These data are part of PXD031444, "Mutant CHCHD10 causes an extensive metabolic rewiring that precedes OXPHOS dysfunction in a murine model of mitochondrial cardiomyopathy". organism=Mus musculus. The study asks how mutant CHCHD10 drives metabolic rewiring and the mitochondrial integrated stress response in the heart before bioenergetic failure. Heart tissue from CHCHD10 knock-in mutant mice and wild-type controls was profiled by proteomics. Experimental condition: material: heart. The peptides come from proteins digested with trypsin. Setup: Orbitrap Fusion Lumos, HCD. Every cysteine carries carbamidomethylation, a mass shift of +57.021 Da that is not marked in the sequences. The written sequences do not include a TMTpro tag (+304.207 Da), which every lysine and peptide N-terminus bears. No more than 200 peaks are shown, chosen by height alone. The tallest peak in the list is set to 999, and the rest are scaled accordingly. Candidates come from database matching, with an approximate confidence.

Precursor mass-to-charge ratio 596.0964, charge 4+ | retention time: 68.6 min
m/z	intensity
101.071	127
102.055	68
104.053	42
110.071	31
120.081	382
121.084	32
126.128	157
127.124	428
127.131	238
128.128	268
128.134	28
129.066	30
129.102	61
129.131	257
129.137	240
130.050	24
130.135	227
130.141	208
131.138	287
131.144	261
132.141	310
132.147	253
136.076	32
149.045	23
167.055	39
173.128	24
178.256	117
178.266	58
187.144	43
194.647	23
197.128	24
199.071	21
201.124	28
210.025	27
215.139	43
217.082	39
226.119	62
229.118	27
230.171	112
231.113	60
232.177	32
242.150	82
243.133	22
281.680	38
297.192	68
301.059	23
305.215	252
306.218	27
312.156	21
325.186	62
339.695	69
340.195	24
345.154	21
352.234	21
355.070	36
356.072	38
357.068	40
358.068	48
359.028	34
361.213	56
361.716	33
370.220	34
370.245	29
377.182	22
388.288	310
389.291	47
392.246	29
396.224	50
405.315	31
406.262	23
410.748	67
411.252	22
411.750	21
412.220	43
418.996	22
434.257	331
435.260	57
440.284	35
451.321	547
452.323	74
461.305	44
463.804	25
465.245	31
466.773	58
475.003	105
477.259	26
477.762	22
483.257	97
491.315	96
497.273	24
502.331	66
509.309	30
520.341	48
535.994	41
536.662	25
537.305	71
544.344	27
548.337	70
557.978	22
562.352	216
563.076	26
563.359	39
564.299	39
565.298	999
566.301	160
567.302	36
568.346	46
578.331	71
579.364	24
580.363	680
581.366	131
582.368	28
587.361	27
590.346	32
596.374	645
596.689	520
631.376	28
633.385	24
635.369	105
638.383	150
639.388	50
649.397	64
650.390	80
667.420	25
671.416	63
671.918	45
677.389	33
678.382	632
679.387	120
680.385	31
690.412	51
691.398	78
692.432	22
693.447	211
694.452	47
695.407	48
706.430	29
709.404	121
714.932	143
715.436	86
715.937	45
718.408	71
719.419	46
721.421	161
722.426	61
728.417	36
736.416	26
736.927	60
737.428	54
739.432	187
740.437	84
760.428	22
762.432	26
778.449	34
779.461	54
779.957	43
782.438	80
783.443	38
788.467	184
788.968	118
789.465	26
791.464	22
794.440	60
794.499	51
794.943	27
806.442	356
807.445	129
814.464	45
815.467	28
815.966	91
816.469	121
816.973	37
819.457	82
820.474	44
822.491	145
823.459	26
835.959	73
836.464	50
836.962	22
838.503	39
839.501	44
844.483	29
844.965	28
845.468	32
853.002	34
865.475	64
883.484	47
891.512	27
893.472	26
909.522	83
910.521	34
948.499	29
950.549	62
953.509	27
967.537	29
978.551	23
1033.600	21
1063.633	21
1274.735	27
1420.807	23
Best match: EMIQFSKDTLEK 99%
Modifications: only the fixed ones
Theoretical neutral mass: 2380.3494 Da
Intensity explained: 62%
Backbone bonds with an ion: 11 of 11
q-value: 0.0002
From protein: Histone-lysine N-methyltransferase Smyd1 (Smyd1, P97443)
Position in protein: 304-315
Neutral mass: 2380.356 Da
Order taken from the database: none
Matched peaks: 565.298 = b2 | 580.363 = y2 | 678.382 = b3 | 451.321 = y1 | 127.124 = tag reporter | 120.081 = F immonium | 806.442 = b4 | 434.257 = b1 | 132.141 = tag reporter | 131.138 = tag reporter | 128.128 = tag reporter | 131.144 = tag reporter | 129.131 = tag reporter | 132.147 = tag reporter | 305.215 = cleaved tag | 129.137 = tag reporter | 127.131 = tag reporter | 130.135 = tag reporter | 562.352 = y2-H2O | 693.447 = y3 | 130.141 = tag reporter | 788.467 = y8^2 | 566.301 = b2 13C | 126.128 = tag reporter | 714.932 = y7^2 | 581.366 = y2 13C | 807.445 = b4 13C | 101.071 = Q immonium | 679.387 = b3 13C | 788.968 = y8^2 13C | 635.369 = internal SKD | 715.436 = y7^2 13C | 909.522 = y5 | 242.150 = internal IQ | 650.390 = a3 | 782.438 = internal FSKD | 452.323 = y1 13C | 835.959 = b9-H2O^2 | 537.305 = a2 | 548.337 = internal KD | 102.055 = E immonium | 502.331 = internal SK-H2O | 671.416 = y6^2 | 736.927 = b7^2 | 794.440 = b8^2 | 435.260 = b1 13C | 779.461 = y8-H2O^2 | 737.428 = b7^2 13C | 794.499 = y4 | 836.464 = b9-H2O^2 13C | 520.341 = internal SK | 694.452 = y3 13C | 715.937 = y7^2 13C2 | 671.918 = y6^2 13C | 187.144 = internal TL-CO | 215.139 = internal TL | 779.957 = y8-H2O^2 13C | 104.053 = M immonium | 563.359 = y2-H2O 13C | 217.082 = internal DT | 783.443 = internal FSKD 13C | 281.680 = y2-H2O^2 | 567.302 = b2 13C2 | 728.417 = b7-NH3^2 | 778.449 = a4 | 910.521 = y5 13C | 121.084 = F immonium 13C | 845.468 = b9^2 13C | 680.385 = b3 13C2 | 844.965 = b9^2 | 128.134 = tag reporter | 582.368 = y2 13C2 | 891.512 = y5-H2O | 306.218 = cleaved tag 13C | 794.943 = b8^2 13C | 953.509 = b5 | 736.416 = internal SKDT | 789.465 = y8^2 13C2 | 197.128 = internal TL-H2O | 406.262 = a1 | 243.133 = internal LE | 836.962 = b9-H2O^2 13C2 | 199.071 = internal DT-H2O